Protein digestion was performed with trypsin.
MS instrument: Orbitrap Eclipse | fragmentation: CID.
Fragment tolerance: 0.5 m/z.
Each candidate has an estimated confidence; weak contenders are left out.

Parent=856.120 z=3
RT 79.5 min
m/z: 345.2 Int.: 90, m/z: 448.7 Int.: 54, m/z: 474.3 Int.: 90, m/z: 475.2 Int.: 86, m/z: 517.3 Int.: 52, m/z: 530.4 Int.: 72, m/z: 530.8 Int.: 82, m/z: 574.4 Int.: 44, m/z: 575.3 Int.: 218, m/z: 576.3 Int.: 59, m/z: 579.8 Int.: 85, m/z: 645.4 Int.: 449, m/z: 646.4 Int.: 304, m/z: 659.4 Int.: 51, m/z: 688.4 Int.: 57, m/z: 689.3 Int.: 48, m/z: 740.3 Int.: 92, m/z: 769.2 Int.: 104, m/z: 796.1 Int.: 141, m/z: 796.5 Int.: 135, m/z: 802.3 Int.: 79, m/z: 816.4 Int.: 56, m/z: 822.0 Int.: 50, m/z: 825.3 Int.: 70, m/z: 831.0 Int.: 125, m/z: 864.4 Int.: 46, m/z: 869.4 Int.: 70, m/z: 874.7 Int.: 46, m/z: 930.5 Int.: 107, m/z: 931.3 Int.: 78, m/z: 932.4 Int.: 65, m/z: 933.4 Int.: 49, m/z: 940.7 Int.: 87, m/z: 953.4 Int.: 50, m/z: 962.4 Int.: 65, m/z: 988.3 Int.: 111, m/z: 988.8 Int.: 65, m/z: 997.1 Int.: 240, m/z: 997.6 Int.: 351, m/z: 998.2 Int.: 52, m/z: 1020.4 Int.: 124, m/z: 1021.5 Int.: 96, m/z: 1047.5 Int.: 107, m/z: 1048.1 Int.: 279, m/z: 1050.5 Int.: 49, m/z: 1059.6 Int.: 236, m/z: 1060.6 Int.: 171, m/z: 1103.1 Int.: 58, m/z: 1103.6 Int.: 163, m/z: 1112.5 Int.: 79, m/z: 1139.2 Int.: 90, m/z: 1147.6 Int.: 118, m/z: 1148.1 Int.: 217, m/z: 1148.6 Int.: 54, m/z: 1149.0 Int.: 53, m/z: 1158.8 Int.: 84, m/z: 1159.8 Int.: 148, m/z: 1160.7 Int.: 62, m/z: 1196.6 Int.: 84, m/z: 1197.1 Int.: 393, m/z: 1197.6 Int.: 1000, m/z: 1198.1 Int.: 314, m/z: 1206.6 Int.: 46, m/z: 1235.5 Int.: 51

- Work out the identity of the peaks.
  345.2 = y3, 474.3 = y4, 575.3 = y5, 688.4 = y6, 816.4 = y7, 930.5 = y9, 864.4 = y16++, 997.1 = y19++, 517.3 = b2, 574.4 = b3, 645.4 = b4, 1158.8 = b9, 579.8 = b9++, 1047.5 = b18++, 1147.6 = b20++, 1197.1 = b21++, 1197.6 = b10-H2O, 1059.6 = b8 or y10, 576.3 = y5 M+1

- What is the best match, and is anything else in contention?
  #1 (+304.21)-LVGAPPGYVGYEEGGQLTEAVR | 99%

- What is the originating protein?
  Chaperone protein ClpB (clpB, A0A291QCB4), residues 652 to 673.

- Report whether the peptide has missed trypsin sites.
  It has none.

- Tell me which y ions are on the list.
  y3, y4, y5, y6, y7, y9, y16 and y19.